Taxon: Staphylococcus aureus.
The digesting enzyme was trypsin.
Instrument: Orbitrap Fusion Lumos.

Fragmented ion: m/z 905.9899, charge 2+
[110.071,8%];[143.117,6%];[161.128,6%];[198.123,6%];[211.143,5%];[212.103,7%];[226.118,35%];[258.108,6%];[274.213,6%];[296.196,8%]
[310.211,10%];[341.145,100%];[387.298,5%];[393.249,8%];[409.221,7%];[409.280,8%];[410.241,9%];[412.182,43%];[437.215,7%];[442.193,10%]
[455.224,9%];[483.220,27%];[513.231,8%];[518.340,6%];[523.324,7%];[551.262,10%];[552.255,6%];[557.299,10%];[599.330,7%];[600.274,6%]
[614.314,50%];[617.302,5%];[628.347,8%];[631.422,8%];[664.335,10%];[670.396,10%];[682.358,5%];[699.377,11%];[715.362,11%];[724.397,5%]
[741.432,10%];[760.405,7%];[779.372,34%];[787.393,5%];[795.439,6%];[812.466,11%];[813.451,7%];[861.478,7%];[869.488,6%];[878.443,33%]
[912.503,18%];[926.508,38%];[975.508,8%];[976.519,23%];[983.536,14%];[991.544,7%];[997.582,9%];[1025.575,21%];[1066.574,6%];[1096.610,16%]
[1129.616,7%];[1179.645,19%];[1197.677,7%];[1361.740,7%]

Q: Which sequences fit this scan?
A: {"LPVVNFAAGGVATPQDAAL": "99%"}

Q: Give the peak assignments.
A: 211.143 b2, 258.108 DAA internal, 296.196 PVV internal, 310.211 b3, 341.145 PQD internal, 409.280 b4, 410.241 PVVN internal, 412.182 PQDA internal, 442.193 TPQD internal, 483.220 PQDAA internal, 523.324 b5, 614.314 y6, 628.347 PVVNFA internal, 670.396 b6, 715.362 y7, 724.397 b7-NH3, 741.432 b7, 795.439 b8-NH3, 812.466 b8, 869.488 b9, 926.508 b10, 997.582 a11, 1025.575 b11, 1096.610 b12, 1179.645 b13-H2O

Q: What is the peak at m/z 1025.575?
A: The identity of the m/z 1025.575 peak is b11: the first 11 residues (LPVVNFAAGGV), charge 1+.

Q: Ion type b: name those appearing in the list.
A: b2, b3, b4, b5, b6, b7, b8, b9, b10, b11 and b12.

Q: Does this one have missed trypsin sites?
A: The peptide contains none.